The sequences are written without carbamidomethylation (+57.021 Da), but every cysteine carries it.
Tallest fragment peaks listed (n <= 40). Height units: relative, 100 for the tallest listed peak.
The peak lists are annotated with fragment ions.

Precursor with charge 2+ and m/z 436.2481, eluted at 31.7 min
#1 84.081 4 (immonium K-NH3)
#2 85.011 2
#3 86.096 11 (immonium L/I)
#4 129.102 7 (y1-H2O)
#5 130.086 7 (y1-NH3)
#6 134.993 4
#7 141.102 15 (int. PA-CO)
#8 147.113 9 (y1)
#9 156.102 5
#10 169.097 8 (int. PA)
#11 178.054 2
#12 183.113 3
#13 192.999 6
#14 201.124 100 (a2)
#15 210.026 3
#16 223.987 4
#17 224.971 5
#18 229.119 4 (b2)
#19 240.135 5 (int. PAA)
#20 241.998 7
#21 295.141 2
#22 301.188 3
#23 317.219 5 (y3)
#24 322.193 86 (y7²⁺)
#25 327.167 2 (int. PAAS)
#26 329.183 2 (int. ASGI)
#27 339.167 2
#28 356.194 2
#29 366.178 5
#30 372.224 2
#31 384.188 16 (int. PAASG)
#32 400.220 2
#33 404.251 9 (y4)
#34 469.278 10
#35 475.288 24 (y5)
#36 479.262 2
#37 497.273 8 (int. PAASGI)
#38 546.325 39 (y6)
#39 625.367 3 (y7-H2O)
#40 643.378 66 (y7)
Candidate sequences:
  DIPAASGIK, 99%
Molecular formula: C38H66N10O13 | Precursor mass error: +0.6 ppm | Protein's organism: Pisum sativum | Observed mass: 870.482 Da

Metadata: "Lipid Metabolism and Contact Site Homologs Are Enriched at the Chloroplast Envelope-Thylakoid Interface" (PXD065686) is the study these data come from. Sample from Lathyrus oleraceus. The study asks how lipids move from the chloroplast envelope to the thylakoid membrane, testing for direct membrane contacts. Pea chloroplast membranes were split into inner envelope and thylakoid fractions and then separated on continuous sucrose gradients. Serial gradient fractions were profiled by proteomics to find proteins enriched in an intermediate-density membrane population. Digestion was done with trypsin. Instrument | Orbitrap Eclipse.